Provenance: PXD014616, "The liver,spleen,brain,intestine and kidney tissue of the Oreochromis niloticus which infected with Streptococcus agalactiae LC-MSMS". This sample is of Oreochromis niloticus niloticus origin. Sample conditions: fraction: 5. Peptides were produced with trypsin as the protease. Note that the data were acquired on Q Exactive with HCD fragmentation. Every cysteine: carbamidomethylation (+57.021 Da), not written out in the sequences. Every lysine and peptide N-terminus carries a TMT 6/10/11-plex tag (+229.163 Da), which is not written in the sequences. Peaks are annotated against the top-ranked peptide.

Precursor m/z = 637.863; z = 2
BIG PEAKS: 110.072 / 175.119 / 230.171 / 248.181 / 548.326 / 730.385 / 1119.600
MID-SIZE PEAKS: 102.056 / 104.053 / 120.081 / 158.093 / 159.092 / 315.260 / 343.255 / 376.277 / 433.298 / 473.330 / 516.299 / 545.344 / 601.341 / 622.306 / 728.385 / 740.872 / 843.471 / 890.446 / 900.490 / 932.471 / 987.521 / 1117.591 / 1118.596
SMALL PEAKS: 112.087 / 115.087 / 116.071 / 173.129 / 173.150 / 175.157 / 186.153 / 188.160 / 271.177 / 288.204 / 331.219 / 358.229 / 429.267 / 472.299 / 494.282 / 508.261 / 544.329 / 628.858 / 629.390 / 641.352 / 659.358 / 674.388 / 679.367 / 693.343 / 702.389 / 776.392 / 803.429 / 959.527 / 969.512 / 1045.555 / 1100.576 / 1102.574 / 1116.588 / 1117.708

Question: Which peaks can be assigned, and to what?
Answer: 175.119 = y1 +R | 288.204 = y2 +L | 545.344 = y5 +LGS | 674.388 = y6 +E | 803.429 = y7 +E | 932.471 = y8 +E | 343.255 = b1 +L | 472.299 = b2 +E | 601.341 = b3 +E | 730.385 = b4 +E | 843.471 = b5 +L | 900.490 = b6 +G | 987.521 = b7 +S | 158.093 = y1-NH3 | 271.177 = y2-NH3 | 969.512 = b7-H2O | 315.260 = a1 | 702.389 = a4 | 959.527 = a7 | 628.858 = precursor-H2O++ | 102.056 = Imm-E | 112.087 = Imm-R-NH3 | 230.171 = cleaved tag

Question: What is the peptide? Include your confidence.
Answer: LEEELGSLR
P(correct): 99%

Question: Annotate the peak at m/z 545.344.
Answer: The peak at m/z 545.344 comes from y5, that is, the last 5 residues (LGSLR), charge 1+.

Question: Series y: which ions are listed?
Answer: y1, y2, y5, y6, y7 and y8.

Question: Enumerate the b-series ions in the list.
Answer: b1, b2, b3, b4, b5, b6 and b7.

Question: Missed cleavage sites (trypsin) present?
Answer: No, none.